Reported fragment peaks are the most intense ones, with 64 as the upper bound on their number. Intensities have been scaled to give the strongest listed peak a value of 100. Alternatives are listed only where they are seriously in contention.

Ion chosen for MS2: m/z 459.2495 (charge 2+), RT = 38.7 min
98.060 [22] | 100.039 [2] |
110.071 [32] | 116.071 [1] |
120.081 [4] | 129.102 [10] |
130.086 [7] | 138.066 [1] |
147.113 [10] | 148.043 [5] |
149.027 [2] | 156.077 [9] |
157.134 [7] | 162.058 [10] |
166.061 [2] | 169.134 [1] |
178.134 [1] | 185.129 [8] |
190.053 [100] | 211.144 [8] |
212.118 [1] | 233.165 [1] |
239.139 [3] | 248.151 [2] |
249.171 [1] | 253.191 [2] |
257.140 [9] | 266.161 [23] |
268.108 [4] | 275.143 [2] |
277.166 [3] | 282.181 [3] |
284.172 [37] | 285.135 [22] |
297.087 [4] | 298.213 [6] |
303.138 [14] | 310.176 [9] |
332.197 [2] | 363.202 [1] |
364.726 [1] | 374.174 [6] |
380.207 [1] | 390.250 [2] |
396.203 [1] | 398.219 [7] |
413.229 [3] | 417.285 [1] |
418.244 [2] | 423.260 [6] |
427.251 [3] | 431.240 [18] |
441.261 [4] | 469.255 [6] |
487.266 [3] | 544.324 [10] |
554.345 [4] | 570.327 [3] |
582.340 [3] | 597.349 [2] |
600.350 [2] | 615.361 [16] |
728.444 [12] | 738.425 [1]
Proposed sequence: (ac)-M(ox)LAIFHK
Confidence in the match: very high, 99%
Modified residues: acetylation on the N-terminus and oxidation on M1 | Monoisotopic mass: 916.4841 Da | Mass error: +0.4 ppm | Share of listed intensity explained: 79% | Backbone bonds with an ion: 6 of 6 | Observed mass: 916.484 Da
Peak identities: 110.071 is immonium H; 120.081 is immonium F; 129.102 is y(1)-H2O; 130.086 is y(1)-NH3; 147.113 is y(1); 157.134 is internal LA-CO; 162.058 is a(1); 185.129 is internal LA; 190.053 is b(1); 239.139 is b(2)-CH4SO; 257.140 is internal FH-CO; 266.161 is y(2)-H2O; 275.143 is a(2); 284.172 is y(2); 285.135 is internal FH; 298.213 is internal LAI; 303.138 is b(2); 310.176 is b(3)-CH4SO; 332.197 is internal AIF; 364.726 is y(6)++; 374.174 is b(3); 398.219 is internal IFH; 413.229 is y(3)-H2O; 423.260 is b(4)-CH4SO; 427.251 is prec-CH4SO++; 431.240 is y(3); 469.255 is internal AIFH; 544.324 is y(4); 570.327 is b(5)-CH4SO; 615.361 is y(5); 728.444 is y(6)

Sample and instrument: Proteolytic enzyme: trypsin. The fragmentation method was HCD, and the measurements were made on Orbitrap Fusion.